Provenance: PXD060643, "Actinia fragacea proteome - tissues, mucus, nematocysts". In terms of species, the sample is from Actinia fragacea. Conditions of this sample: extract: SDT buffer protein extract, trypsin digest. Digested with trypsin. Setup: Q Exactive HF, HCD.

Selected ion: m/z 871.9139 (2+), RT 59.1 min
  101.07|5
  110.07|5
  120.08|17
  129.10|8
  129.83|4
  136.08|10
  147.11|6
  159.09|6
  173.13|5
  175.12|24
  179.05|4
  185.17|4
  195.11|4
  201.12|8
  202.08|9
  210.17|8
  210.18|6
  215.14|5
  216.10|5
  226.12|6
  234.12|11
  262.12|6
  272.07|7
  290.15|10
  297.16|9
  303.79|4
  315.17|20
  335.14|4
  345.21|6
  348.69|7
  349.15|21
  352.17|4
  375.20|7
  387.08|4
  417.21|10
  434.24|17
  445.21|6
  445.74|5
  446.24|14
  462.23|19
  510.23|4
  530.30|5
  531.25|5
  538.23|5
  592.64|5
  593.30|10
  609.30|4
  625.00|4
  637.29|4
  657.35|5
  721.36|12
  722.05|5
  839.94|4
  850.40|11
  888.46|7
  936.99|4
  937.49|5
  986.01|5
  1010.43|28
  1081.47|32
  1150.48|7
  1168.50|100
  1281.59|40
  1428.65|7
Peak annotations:
y1 175.12
y2 290.15
y4 446.24
y5 593.30
y6 721.36
y7 850.40
y8 1010.43
y9 1081.47
y10 1168.50
y11 1281.59
y12 1428.65
b2 201.12
b3 315.17
b4 462.23
y10-H2O 1150.48
b3-H2O 297.16
b4-NH3 445.21
a2 173.13
a4 434.24
internal SN 202.08
internal NF-CO 234.12
internal NF 262.12
internal SNF 349.15
internal NFL 375.20
imm(Q) 101.07
imm(F) 120.08
Sequence: ISNFLSAC(cam)EQFGVDR
Confidence: high
Mods: carbamidomethylation on C8; Chemical formula: C75H115N21O25S; Calculated mass: 1741.8094 Da; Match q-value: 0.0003; Protein: Myophilin-like isoform X1 (LOC116302598, A0A6P8IMJ4); Measured neutral mass: 1741.813 Da; Specificity: one end was not made by the enzyme